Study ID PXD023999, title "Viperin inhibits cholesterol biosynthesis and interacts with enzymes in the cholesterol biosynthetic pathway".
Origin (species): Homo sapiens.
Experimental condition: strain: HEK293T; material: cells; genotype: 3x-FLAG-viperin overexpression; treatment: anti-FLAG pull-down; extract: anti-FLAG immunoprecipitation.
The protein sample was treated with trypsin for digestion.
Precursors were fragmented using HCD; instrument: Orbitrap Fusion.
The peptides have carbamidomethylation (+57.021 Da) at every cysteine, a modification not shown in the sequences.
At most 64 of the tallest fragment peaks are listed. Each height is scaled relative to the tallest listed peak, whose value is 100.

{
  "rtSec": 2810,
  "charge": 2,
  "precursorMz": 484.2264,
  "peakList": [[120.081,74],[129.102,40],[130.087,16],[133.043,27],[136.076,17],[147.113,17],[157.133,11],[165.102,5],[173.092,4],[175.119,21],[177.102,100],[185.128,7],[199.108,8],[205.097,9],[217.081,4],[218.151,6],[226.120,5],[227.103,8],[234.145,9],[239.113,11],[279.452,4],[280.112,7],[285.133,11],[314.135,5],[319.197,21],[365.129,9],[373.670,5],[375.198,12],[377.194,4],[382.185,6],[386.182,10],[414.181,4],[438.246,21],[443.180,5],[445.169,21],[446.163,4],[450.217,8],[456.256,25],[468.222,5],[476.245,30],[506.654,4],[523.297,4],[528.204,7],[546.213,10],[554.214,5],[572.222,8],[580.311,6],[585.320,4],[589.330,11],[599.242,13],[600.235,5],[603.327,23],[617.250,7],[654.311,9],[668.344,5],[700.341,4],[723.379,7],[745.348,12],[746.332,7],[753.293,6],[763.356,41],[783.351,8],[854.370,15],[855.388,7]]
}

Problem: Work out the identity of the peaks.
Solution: 147.113 -> y1 +K | 218.151 -> y2 +A | 319.197 -> y3 +T | 456.256 -> y4 +H | 603.327 -> y5 +F | 763.356 -> y6 +C | 382.185 -> y6^2+ | 205.097 -> b2 +GF | 365.129 -> b3 +C | 129.102 -> y1-18 | 130.087 -> y1-17 | 438.246 -> y4-18 | 585.320 -> y5-18 | 745.348 -> y6-18 | 746.332 -> y6-17 | 373.670 -> y6-17^2+ | 177.102 -> a2 | 173.092 -> internal TA | 239.113 -> internal HT | 285.133 -> internal FH | 386.182 -> internal FHT | 445.169 -> internal CFH | 546.213 -> internal CFHT | 120.081 -> Imm-F | 133.043 -> Imm-C(cam)

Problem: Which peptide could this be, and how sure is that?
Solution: GFCFHTAK
Confidence: secure, 99%

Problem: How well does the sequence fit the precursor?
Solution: Computed m/z 484.2264, giving +0.1 ppm error.

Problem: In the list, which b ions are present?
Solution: b2 and b3.

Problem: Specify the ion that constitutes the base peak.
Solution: m/z 177.102 corresponds to a2, i.e. the first 2 residues (GF), charge 1+, minus CO.